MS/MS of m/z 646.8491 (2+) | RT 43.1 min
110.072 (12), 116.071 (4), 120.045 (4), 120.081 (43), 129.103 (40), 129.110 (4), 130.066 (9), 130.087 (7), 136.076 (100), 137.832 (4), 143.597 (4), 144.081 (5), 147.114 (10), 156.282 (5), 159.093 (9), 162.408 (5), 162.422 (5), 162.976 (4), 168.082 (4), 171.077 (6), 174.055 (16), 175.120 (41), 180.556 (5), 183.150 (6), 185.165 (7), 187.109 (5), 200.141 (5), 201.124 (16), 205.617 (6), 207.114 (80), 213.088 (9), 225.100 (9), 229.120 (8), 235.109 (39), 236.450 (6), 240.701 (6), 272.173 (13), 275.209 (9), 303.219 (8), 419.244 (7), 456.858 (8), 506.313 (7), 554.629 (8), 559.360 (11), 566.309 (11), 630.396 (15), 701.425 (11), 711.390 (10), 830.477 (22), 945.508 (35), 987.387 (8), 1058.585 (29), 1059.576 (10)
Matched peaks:
m/z 147.114: y1
m/z 275.209: y2
m/z 559.360: y5
m/z 630.396: y6
m/z 830.477: y8
m/z 945.508: y9
m/z 1058.585: y10
m/z 235.109: b2
m/z 129.103: y1-H2O
m/z 130.087: y1-NH3
m/z 207.114: a2
m/z 201.124: int LD-CO
m/z 229.120: int LD
m/z 136.076: imm. Y
Best candidate: AYLDEAAGNLKK
Certainty: 99%
Modified residues: none
Chemical formula: C57H93N15O19
Monoisotopic mass: 1291.6772 Da
Share of listed intensity explained: 55%
Observed mass: 1291.684 Da

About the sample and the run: The sample was sourced from Homo sapiens. Fragmented using HCD.